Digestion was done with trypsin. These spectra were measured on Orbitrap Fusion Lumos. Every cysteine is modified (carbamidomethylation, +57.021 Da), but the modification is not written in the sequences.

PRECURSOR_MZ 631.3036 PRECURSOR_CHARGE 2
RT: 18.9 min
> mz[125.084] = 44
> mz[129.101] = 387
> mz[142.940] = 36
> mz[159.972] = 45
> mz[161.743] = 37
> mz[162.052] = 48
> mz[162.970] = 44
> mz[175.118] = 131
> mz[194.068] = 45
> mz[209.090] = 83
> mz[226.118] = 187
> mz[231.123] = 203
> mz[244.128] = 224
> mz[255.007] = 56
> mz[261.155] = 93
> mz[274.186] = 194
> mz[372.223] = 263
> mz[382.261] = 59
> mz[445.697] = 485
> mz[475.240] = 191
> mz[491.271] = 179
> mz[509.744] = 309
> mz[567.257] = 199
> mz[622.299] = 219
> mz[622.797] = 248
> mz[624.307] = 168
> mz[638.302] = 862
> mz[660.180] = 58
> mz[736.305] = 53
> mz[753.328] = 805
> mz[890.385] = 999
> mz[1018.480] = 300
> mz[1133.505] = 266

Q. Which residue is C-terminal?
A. Arginine, symbol R.

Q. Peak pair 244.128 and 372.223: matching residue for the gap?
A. Subtraction gives 128.095, which matches the residue mass of lysine (K) (128.095).

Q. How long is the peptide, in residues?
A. A total of 10 residues.

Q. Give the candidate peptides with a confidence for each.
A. KDKHDYGWGR (confident, 99%)

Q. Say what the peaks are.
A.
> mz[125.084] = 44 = unassigned
> mz[129.101] = 387 = unassigned
> mz[142.940] = 36 = unassigned
> mz[159.972] = 45 = unassigned
> mz[161.743] = 37 = unassigned
> mz[162.052] = 48 = unassigned
> mz[162.970] = 44 = unassigned
> mz[175.118] = 131 = y1
> mz[194.068] = 45 = unassigned
> mz[209.090] = 83 = unassigned
> mz[226.118] = 187 = b2-H2O
> mz[231.123] = 203 = unassigned
> mz[244.128] = 224 = b2
> mz[255.007] = 56 = unassigned
> mz[261.155] = 93 = unassigned
> mz[274.186] = 194 = unassigned
> mz[372.223] = 263 = b3
> mz[382.261] = 59 = unassigned
> mz[445.697] = 485 = y7^2+
> mz[475.240] = 191 = y4
> mz[491.271] = 179 = b4-H2O
> mz[509.744] = 309 = y8^2+
> mz[567.257] = 199 = y9^2+
> mz[622.299] = 219 = p-H2O^2+
> mz[622.797] = 248 = p-H2O^2+ iso1
> mz[624.307] = 168 = b5
> mz[638.302] = 862 = y5
> mz[660.180] = 58 = unassigned
> mz[736.305] = 53 = y6-NH3
> mz[753.328] = 805 = y6
> mz[890.385] = 999 = y7
> mz[1018.480] = 300 = y8
> mz[1133.505] = 266 = y9

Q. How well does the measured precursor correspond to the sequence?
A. Calc. m/z 631.3073, error -5.8 ppm.

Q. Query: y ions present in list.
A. y1, y4, y5, y6, y7, y8 and y9.

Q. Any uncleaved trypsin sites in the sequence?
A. The chain stayed uncut after K1 and K3, which makes 2.